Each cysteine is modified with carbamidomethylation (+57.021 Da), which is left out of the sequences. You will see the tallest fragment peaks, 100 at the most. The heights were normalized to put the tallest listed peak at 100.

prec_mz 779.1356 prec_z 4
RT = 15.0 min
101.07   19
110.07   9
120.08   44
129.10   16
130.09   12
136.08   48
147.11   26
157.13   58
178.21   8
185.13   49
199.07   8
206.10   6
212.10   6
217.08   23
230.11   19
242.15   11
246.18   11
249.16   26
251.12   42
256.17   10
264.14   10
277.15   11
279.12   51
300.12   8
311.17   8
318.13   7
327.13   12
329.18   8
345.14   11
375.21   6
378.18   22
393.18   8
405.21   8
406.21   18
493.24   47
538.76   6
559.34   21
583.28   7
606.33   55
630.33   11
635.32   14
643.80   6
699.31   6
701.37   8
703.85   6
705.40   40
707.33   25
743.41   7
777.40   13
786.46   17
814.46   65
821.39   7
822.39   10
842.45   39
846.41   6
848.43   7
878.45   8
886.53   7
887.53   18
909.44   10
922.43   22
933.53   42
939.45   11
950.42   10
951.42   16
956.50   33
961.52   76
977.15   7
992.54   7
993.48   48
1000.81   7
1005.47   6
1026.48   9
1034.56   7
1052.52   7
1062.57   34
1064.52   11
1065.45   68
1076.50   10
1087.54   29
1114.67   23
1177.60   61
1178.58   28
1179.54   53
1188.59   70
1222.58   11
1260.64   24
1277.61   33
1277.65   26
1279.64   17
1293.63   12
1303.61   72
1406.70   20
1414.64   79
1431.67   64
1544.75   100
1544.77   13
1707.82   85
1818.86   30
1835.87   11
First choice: LAAFRPSAFTDTQYLQDTMNHVLSCVK
Conf.: 99%
Elemental formula: C137H213N37O42S2; Theoretical neutral mass: 3112.5110 Da; Intensity explained: 70%; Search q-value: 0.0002; Precursor neutral mass: 3112.513 Da; Stretches of unproven order: F4-R5, P6-S7
Interpreted peaks: 147.11 -> y1 +K, 246.18 -> y2 +V, 406.21 -> y3 +C, 493.24 -> y4 +S, 606.33 -> y5 +L, 705.40 -> y6 +V, 842.45 -> y7 +H, 956.50 -> y8 +N, 1087.54 -> y9 +M, 1188.59 -> y10 +T, 1303.61 -> y11 +D, 1431.67 -> y12 +Q, 1544.75 -> y13 +L, 1707.82 -> y14 +Y, 1835.87 -> y15 +Q, 1026.48 -> y17 2+ +DT, 1000.81 -> y26 3+, 185.13 -> b2 +LA, 256.17 -> b3 +A, 559.34 -> b5 +FR, 743.41 -> b7 +PS, 814.46 -> b8 +A, 961.52 -> b9 +F, 1062.57 -> b10 +T, 1177.60 -> b11 +D, 1406.70 -> b13 +TQ, 129.10 -> y1-H2O, 130.09 -> y1-NH3, 643.80 -> y11-NH3 2+, 1414.64 -> y12-NH3, 707.33 -> y12-H2O 2+, 1818.86 -> y15-NH3, 909.44 -> y15-H2O 2+, 1260.64 -> b12-H2O, 1005.47 -> b18-NH3 2+, 157.13 -> a2, 786.46 -> a8, 933.53 -> a9, 199.07 -> int(TD-H2O), 212.10 -> int(TQ-H2O), 217.08 -> int(TD), 230.11 -> int(TQ), 242.15 -> int(LQ), 249.16 -> int(YL-CO), 277.15 -> int(YL), 300.12 -> int(TDT-H2O), 318.13 -> int(TDT), 327.13 -> int(DTQ-H2O), 345.14 -> int(DTQ), 375.21 -> int(AFR), 393.18 -> int(TQY), 405.21 -> int(QYL), 101.07 -> imm Q, 110.07 -> imm H, 120.08 -> imm F, 136.08 -> imm Y

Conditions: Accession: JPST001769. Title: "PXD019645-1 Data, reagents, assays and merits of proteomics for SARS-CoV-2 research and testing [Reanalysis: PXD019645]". Enzyme used for proteolysis: trypsin. The measurements were made on Orbitrap Fusion Lumos.